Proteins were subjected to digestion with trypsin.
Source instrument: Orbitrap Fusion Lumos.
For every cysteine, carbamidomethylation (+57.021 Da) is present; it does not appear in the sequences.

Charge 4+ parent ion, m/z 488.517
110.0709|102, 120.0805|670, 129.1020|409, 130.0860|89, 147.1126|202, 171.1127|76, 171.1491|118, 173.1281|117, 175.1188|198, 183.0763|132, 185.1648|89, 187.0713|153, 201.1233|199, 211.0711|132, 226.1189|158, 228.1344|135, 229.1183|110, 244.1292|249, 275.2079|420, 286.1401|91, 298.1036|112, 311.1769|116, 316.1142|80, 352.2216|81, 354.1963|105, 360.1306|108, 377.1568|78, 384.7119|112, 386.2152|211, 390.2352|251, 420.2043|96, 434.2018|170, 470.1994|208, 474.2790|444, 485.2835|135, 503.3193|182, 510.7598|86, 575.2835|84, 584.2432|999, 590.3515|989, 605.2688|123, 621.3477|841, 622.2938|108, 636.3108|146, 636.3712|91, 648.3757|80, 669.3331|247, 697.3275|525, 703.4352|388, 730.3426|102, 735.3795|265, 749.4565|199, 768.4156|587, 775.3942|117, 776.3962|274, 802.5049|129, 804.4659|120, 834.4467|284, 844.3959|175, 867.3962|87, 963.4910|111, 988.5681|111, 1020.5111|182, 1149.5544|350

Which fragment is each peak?
| m/z | ion |
|---|---|
| 110.0709 | Imm-H |
| 129.1020 | y1-H2O |
| 130.0860 | y1-NH3 |
| 147.1126 | y1 |
| 275.2079 | y2 |
| 286.1401 | int(VEG) |
| 298.1036 | int(EGE-H2O) |
| 316.1142 | int(EGE) |
| 352.2216 | y6^2 |
| 390.2352 | y3 |
| 503.3193 | y4 |
| 510.7598 | b9^2 |
| 575.2835 | b10^2 |
| 590.3515 | y5 |
| 636.3108 | b5 |
| 703.4352 | y6 |
| 735.3795 | b6 |
| 802.5049 | y7 |
| 834.4467 | b7 |
| 963.4910 | b8 |
| 988.5681 | y9 |
| 1020.5111 | b9 |
| 1149.5544 | b10 |

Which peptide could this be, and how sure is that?
IQEHQVVEGEVISIDKK
Conf.: 0.99
Runners-up: -
Apparently also in the isolation window: TDDRLEHLVPNR, 3+, precursor 488.92. Ions: y1 175.1188, y3 386.2152, y4 485.2835, b6 730.3426, b7 867.3962